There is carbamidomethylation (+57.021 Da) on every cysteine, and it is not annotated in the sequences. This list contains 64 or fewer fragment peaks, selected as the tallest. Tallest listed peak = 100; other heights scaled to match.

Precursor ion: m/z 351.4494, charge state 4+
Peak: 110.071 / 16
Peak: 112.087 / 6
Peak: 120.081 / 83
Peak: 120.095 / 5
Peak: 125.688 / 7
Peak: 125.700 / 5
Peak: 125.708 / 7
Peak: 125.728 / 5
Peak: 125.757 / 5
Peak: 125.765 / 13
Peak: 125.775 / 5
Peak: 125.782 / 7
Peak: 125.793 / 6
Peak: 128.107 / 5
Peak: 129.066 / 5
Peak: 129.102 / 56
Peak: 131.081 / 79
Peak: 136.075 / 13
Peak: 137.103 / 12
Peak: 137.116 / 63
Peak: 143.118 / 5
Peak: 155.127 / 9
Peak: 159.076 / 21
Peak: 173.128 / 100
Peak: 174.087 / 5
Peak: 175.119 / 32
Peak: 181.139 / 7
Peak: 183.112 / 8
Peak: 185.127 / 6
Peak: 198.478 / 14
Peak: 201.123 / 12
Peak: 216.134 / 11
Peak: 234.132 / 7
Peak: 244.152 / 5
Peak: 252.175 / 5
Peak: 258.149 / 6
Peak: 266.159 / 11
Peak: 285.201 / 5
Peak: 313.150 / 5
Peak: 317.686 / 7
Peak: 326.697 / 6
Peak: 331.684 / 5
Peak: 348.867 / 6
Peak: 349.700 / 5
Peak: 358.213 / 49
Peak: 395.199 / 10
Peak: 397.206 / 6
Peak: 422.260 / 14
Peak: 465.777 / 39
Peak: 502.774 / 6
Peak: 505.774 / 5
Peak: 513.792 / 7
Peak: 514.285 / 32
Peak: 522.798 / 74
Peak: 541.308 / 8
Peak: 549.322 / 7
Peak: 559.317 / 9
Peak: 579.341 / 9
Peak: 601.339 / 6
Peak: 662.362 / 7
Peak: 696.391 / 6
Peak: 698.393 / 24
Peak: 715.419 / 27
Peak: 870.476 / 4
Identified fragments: 175.119: y1 +R, 715.419: y6, 358.213: y6(2+), 422.260: y7(2+) +K, 465.777: y8(2+) +S, 522.798: y9(2+) +N, 348.867: y9(3+), 579.341: y10(2+) +L, 159.076: b2 +SA, 601.339: y5-NH3, 698.393: y6-NH3, 349.700: y6-NH3(2+), 513.792: y9-H2O(2+), 514.285: y9-NH3(2+), 131.081: a2, 173.128: SL-CO internal, 183.112: SL-H2O internal, 201.123: SL internal, 216.134: SK internal, 541.308: PSSLR internal, 112.087: imm R-NH3
Rank 1: SASLNSKPSSLRR (0.99)
PTMs: none | Calculated monoisotopic mass: 1401.7688 Da | Mass error: -0.2 ppm | Share of listed intensity explained: 54% | Bond coverage: 7 of 12 | Source protein: Inositol 1,4,5-triphosphate receptor associated 2 (IRAG2, Q12912) | Protein positions: 361-373 | Measured neutral mass: 1401.768 Da | Order taken from the database: S1-A2, P8-R12

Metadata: The material is from Homo sapiens. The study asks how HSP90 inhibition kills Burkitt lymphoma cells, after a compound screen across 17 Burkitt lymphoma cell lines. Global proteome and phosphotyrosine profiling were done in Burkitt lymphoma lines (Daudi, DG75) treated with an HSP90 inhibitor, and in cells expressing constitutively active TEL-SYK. Burkitt lymphoma cell lysates digested; whole proteome and phosphotyrosine-enriched peptides analysed by LC-MS/MS on a Q Exactive. Sample conditions: material: Burkitt lymphoma cells; extract: whole proteome; method: Q Exactive LC-MS/MS. Proteins were digested with trypsin. The experiment used HCD for fragmentation.